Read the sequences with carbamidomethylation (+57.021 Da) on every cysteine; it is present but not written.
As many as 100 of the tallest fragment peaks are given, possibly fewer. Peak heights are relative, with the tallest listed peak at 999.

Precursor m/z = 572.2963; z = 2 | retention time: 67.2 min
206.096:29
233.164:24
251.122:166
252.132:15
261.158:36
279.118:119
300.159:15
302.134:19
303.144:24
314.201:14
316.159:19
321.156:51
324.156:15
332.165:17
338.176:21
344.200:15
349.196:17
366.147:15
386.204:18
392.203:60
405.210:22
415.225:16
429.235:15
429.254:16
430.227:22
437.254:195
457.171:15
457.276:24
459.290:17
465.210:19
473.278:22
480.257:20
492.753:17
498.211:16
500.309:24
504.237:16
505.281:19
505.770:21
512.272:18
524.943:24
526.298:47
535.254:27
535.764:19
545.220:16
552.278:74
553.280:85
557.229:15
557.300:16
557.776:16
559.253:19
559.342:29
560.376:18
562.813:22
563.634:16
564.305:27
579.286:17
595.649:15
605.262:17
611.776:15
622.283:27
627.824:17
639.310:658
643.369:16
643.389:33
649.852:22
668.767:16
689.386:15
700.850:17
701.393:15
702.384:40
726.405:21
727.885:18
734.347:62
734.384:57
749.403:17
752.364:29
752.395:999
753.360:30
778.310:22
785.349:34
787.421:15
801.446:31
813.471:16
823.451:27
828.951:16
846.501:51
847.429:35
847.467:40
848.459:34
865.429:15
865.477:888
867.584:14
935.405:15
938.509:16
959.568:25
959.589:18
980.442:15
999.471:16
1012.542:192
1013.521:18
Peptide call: MFILSDVYR
Estimated confidence: almost certain, 99%
Other contenders: none
Modifications: none
Elemental formula: C53H82N12O14S
Mass error: -1.2 ppm
Intensity explained: 68%
Cleavages seen: 7 of 8
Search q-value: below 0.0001
Precursor neutral mass: 1142.578 Da
Order not shown by the fragments: Y8-R9
Peak identities: [(233.164, "int FI-28"), (251.122, "a2"), (261.158, "int FI"), (279.118, "b2"), (302.134, "int SDV"), (321.156, "y2-17"), (338.176, "y2"), (392.203, "b3"), (429.235, "int ILSD"), (437.254, "y3"), (505.281, "b4"), (535.254, "y4-17"), (552.278, "y4"), (622.283, "y5-17"), (639.310, "y5"), (734.384, "y6-18"), (752.395, "y6"), (847.467, "y7-18"), (848.459, "y7-17"), (865.477, "y7"), (1012.542, "y8")]

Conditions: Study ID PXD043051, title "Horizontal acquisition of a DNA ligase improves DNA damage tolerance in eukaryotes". Origin (species): Adineta vaga. The sample: material: whole animal soluble protein extract. enzyme=trypsin. Spectrometer: timsTOF Pro.